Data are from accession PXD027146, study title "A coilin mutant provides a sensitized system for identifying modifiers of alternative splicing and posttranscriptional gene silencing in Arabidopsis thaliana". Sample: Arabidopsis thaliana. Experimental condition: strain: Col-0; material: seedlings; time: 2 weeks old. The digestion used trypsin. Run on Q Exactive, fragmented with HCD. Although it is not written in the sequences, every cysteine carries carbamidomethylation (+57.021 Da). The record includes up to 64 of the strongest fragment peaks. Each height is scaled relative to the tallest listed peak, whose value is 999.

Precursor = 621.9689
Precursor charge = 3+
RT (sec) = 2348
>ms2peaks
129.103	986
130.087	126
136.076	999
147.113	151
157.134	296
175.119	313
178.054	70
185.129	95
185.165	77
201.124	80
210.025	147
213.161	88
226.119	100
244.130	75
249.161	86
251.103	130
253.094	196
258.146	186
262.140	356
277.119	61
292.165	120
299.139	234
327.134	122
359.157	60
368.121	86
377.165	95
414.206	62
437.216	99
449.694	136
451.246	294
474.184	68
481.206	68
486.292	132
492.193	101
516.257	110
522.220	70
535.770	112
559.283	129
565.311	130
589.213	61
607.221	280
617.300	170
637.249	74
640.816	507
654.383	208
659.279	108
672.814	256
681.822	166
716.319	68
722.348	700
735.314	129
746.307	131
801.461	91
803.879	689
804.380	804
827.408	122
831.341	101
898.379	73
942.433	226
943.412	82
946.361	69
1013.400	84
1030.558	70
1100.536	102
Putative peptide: SGIYYYTDEQERIAR
Estimated confidence: 90%
Theoretical neutral mass: 1862.8799 Da
Precursor error: +2.7 ppm
Matched intensity: 39%
Bond coverage: 6 of 14
Order taken from the database: S1-I3, T7-D8, E9-A14
Peak annotations: 175.119 [y1], 451.246 [y7++], 559.283 [y9++], 640.816 [y10++], 722.348 [y11++], 803.879 [y12++], 258.146 [b3], 1100.536 [y9-NH3], 474.184 [int TDEQ], 136.076 [imm(Y)], 804.380 [y12++ iso1]